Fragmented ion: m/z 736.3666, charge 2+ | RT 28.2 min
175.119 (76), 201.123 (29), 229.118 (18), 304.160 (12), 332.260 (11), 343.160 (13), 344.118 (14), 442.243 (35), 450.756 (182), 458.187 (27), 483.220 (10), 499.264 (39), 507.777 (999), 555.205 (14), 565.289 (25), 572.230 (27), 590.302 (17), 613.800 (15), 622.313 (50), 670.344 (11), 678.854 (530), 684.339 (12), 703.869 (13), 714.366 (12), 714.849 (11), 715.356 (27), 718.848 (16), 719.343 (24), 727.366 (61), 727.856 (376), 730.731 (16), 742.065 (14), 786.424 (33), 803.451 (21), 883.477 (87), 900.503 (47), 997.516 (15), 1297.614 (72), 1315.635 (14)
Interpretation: DINDNPPVFRER (confident, 99%)
Chemical formula: C63H98N20O21
Theoretical neutral mass: 1470.7215 Da
Error: -2.0 ppm
Bonds covered: 8 of 11
Observed mass: 1470.719 Da
Order taken from the database: P7-R10
Matched peaks:
175.12 y1
201.12 a2
229.12 b2
304.16 y2
343.16 b3
344.12 int NDN
442.24 y7-NH3^2
450.76 y7^2
458.19 b4
499.26 y8-NH3^2
507.78 y8^2
555.21 b5-NH3
565.29 y9^2
572.23 b5
590.30 y4-NH3
613.80 y10-NH3^2
622.31 y10^2
670.34 y11-NH3^2
678.85 y11^2
727.37 precursor-H2O^2
727.86 precursor-NH3^2
786.42 y6-NH3
803.45 y6
883.48 y7-NH3
900.50 y7
997.52 y8-NH3
1297.61 b11

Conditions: Recorded for this sample: run type: standard. Acquired with HCD fragmentation. Material: synthetic peptides.